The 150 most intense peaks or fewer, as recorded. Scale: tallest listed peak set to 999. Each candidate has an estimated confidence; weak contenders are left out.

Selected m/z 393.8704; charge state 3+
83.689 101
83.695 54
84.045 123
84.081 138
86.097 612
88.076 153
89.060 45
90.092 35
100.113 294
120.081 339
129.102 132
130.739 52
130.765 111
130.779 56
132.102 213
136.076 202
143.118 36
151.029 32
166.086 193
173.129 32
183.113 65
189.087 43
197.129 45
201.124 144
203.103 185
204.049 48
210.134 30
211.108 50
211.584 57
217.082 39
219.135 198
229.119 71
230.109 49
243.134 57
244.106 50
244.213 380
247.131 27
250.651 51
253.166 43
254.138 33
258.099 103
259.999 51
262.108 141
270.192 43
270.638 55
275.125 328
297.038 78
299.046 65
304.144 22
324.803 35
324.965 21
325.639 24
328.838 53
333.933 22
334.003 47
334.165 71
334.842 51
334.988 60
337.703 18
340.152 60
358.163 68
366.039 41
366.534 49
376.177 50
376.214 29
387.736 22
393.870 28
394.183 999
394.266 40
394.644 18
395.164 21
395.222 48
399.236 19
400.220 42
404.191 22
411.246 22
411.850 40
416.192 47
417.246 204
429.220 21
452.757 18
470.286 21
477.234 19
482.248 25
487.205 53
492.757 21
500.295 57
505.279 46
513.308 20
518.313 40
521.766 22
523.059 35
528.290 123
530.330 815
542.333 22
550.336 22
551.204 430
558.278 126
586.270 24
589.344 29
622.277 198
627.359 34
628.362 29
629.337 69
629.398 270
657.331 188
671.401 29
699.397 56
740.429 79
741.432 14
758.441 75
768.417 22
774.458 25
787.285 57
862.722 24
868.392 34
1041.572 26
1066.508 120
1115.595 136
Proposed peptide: HHM[+15.9949]EVLREL
Confidence in the match: 99%
Competing matches: none
Elemental formula: C50H82N16O15S
Error: +2.3 ppm
Protein match: Nesprin-2 (SYNE2, Q8WXH0)
Taxon: Homo sapiens
Measured neutral mass: 1178.589 Da
Matched peaks: 530.33 = y4, 86.10 = imm L/I, 551.20 = b4, 275.13 = b2, 629.40 = y5, 132.10 = y1, 417.25 = y3, 84.05 = imm E-H2O, 740.43 = y6-H2O, 758.44 = y6, 358.16 = b3-CH4SO, 243.13 = y2-H2O, 211.58 = b3++, 487.21 = b4-CH4SO, 400.22 = y3-NH3, 393.87 = precursor+++, 247.13 = a2, 325.64 = b5++, 586.27 = b5-CH4SO, 521.77 = y8++, 513.31 = y4-NH3, 399.24 = y3-H2O, 741.43 = y6-H2O M+1

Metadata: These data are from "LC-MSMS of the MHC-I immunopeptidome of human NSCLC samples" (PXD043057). Sample organism: Homo sapiens. Data were acquired on peptides that had not been treated with a protease. Spectra from orbitrap.